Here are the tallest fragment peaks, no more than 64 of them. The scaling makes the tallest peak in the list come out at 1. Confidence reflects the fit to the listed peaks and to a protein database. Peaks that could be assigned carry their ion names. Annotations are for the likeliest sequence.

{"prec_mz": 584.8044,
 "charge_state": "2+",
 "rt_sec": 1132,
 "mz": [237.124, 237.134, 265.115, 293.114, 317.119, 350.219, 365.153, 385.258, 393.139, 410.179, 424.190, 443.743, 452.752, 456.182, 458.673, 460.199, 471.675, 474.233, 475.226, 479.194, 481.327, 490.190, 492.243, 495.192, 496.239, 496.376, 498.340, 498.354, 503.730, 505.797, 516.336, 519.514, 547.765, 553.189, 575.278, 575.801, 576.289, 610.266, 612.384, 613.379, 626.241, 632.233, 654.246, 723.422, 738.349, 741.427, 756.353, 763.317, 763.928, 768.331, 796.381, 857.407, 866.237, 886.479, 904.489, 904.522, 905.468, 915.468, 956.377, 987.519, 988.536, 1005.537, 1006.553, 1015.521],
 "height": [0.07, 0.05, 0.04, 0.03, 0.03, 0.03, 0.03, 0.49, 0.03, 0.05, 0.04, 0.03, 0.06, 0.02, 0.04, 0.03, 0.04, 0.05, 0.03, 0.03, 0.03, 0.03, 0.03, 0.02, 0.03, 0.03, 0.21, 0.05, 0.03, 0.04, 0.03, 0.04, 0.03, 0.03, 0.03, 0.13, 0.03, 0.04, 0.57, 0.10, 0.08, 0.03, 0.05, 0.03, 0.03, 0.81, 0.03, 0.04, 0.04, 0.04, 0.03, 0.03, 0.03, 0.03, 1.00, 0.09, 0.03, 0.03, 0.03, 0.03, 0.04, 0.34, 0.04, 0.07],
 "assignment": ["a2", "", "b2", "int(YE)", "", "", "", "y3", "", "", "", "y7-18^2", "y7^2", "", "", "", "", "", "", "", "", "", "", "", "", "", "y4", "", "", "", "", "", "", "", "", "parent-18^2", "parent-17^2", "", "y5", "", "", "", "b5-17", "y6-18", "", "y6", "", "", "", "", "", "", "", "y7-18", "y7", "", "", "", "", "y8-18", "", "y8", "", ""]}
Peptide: YTYENLPLR (firm)
Mods: none | Molecular formula: C54H81N13O16 | Calculated mass: 1167.5924 Da | Share of listed intensity explained: 68% | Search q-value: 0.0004 | Precursor neutral mass: 1167.594 Da | Order not fixed by the main ion series: P7-R9

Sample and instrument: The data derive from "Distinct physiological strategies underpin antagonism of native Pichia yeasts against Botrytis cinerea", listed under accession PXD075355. Species in the dataset: Pichia kudriavzevii and Pichia kluyveri. Sample details: material: cells from culture; treatment: mono-culture. The peptides come from proteins digested with trypsin. For these measurements the instrument was timsTOF Pro.